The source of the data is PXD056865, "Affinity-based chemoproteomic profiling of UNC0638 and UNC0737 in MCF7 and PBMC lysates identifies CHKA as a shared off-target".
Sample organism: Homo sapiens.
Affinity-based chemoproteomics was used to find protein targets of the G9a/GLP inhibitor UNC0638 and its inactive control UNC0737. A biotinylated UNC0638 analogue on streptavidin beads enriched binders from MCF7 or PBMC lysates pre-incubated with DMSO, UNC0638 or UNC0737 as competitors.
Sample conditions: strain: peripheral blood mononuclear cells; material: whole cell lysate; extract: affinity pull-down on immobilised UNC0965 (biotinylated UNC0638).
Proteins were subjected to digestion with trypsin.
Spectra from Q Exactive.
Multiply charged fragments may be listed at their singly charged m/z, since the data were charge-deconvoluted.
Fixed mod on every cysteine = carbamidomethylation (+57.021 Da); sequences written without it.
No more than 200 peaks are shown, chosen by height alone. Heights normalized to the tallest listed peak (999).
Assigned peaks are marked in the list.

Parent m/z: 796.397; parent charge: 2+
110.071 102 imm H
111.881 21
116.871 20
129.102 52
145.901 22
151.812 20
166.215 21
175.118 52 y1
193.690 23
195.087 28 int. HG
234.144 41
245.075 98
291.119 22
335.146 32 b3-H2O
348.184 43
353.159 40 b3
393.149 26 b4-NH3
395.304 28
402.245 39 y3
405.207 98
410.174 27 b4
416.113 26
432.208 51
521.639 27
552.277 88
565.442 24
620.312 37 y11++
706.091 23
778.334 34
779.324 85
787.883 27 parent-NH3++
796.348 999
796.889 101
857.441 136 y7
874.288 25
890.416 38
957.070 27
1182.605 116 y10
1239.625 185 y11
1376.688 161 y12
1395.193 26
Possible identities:
1. NTHGPVEPDKDNIR | 90%
PTMs: none
Chemical formula: C66H106N22O24
Monoisotopic mass: 1590.7750 Da
Explained intensity: 33%
Bond coverage: 6 of 13
Cleavage: one end was not made by the enzyme